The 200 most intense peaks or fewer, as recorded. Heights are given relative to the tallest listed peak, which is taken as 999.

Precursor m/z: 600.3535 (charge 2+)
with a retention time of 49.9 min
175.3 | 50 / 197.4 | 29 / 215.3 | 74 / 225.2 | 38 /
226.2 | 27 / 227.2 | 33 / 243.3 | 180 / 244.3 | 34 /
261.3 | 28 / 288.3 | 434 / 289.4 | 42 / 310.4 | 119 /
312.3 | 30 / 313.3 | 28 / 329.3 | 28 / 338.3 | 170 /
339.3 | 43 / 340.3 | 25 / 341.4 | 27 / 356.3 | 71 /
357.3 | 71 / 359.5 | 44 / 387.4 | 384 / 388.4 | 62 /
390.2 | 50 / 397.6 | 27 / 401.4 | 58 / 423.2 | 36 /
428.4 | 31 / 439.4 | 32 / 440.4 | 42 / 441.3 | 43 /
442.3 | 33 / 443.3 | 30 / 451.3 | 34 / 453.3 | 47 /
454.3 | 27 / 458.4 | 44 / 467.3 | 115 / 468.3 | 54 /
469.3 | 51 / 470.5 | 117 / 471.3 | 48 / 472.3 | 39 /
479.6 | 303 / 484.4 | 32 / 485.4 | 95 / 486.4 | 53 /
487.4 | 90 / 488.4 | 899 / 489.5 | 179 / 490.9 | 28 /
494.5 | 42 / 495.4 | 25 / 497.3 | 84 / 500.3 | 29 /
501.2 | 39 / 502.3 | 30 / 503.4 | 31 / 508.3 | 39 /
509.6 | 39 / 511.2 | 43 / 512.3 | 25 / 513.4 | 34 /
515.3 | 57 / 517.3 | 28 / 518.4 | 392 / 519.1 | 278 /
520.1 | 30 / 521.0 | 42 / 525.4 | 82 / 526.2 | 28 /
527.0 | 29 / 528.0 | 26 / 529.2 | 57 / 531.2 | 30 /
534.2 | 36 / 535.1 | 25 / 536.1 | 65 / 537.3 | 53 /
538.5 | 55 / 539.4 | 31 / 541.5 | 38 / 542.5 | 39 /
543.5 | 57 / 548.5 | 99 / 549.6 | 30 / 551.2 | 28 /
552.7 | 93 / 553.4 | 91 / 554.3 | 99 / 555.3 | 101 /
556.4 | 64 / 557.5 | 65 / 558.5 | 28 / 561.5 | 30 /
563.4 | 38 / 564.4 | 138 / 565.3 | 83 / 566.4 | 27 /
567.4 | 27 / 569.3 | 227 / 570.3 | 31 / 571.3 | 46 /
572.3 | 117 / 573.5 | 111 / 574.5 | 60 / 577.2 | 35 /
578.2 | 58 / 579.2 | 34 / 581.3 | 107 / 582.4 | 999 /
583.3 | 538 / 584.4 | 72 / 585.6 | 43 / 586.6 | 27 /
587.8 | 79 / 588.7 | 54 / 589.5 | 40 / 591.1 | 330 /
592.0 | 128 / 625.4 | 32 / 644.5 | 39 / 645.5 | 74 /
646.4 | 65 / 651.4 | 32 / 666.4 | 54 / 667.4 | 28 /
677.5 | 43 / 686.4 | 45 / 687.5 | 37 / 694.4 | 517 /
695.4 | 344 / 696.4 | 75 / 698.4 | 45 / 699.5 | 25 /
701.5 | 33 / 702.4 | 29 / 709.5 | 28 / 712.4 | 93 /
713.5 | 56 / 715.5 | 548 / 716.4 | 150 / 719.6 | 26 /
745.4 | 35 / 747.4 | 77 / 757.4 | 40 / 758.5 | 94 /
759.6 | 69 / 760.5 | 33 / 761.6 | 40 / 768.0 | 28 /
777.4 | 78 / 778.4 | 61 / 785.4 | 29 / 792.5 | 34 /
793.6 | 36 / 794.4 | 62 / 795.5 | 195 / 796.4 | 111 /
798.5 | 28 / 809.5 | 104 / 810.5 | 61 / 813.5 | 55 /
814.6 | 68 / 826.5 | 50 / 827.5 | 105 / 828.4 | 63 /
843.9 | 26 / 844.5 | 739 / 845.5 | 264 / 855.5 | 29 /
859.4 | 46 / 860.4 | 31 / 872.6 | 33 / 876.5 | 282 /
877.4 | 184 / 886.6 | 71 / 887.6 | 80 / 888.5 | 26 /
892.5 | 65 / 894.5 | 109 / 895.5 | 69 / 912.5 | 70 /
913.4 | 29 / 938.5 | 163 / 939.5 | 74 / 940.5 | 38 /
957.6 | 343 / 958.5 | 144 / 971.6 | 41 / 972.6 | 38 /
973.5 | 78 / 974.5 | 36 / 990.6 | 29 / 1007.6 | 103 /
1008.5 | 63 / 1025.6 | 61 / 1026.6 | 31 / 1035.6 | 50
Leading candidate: ELIENLTVLR
Probability correct: 99%
Modifications: none | Chemical formula: C53H94N14O17 | Theoretical neutral mass: 1198.6921 Da | Bonds covered: 7 of 9 | Taxon: Chlamydomonas reinhardtii | Measured neutral mass: 1198.692 Da | Order not fixed by the main ion series: E1-L2, N5-L6
Labelled peaks: 175.3 [y1], 288.3 [y2], 387.4 [y3], 488.4 [y4], 715.5 [y6], 844.5 [y7], 957.6 [y8], 479.6 [y8++], 243.3 [b2], 356.3 [b3], 485.4 [b4], 712.4 [b6], 827.5 [y7-NH3], 225.2 [b2-H2O], 338.3 [b3-H2O], 467.3 [b4-H2O], 582.4 [b5-NH3], 694.4 [b6-H2O], 795.5 [b7-H2O], 215.3 [a2], 591.1 [precursor-H2O++], 388.4 [y3 iso1], 489.5 [y4 iso1], 713.5 [b6 iso1], 716.4 [y6 iso1], 796.4 [b7-H2O iso1], 828.4 [y7-NH3 iso1], 845.5 [y7 iso1], 958.5 [y8 iso1]

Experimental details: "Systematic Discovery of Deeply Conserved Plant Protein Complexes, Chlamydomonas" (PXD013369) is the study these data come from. Origin (species): Chlamydomonas reinhardtii. Sample details: run type: fraction series; material: whole cells; fraction: 50. Proteolysis was carried out with trypsin. Peptide fragmentation: CID. Fragment m/z values are accurate only to about 0.5.